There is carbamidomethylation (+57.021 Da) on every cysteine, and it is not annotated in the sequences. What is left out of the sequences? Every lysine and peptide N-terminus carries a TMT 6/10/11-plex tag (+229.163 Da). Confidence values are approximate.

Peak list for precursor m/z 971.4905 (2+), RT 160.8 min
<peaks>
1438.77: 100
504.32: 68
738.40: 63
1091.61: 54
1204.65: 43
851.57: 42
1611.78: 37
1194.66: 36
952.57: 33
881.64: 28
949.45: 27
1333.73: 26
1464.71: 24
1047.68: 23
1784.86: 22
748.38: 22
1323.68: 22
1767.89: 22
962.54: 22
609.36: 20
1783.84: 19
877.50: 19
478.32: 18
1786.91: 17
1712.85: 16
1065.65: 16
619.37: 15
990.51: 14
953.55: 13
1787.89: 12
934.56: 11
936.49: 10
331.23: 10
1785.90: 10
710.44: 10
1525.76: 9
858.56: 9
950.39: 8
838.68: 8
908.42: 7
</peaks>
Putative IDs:
1. TFMEITLEEDSIER | firm, 99%
Precursor error: +3.1 ppm | Share of listed intensity explained: 81% | Bond coverage: 12 of 13 | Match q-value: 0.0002 | Source protein: Condensin-2 complex subunit G2 (NCAPG2, Q86XI2) | Protein's organism: Homo sapiens
Peak annotations:
<peaks>
1438.77: 100 <b10>
504.32: 68 <y4>
738.40: 63 <b4>
1091.61: 54 <y9>
1204.65: 43 <y10>
851.57: 42 <b5>
1611.78: 37 <y13>
1194.66: 36 <b8>
952.57: 33 <b6>
881.64: 28 <n/a>
949.45: 27 <n/a>
1333.73: 26 <y11>
1464.71: 24 <y12>
1047.68: 23 <b7-H2O>
1784.86: 22 <n/a>
748.38: 22 <y6>
1323.68: 22 <b9>
1767.89: 22 <b13>
962.54: 22 <precursor-H2O²⁺>
609.36: 20 <b3>
1783.84: 19 <n/a>
877.50: 19 <y7>
478.32: 18 <b2>
1786.91: 17 <n/a>
1712.85: 16 <n/a>
1065.65: 16 <b7>
619.37: 15 <y5>
990.51: 14 <y8>
953.55: 13 <b6 M+1>
1787.89: 12 <n/a>
934.56: 11 <b6-H2O>
936.49: 10 <n/a>
331.23: 10 <b1>
1785.90: 10 <n/a>
710.44: 10 <a4>
1525.76: 9 <b11>
858.56: 9 <n/a>
950.39: 8 <n/a>
838.68: 8 <n/a>
908.42: 7 <n/a>
</peaks>

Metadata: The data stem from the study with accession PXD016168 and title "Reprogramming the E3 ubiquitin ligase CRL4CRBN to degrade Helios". Sample species: Homo sapiens. Experimental condition: run type: fraction series; strain: Jurkat; material: cells; health: T-cell acute lymphoblastic leukemia cell line; time: 4 hours; tmt channels: vehicle (DMSO) x3, ALV1 1 µM, ALV2 1 µM; fraction: 15. The peptides come from proteins digested with trypsin. Instrument: Orbitrap Fusion Lumos, CID. Low-resolution MS/MS; allow 0.5 m/z on fragment masses.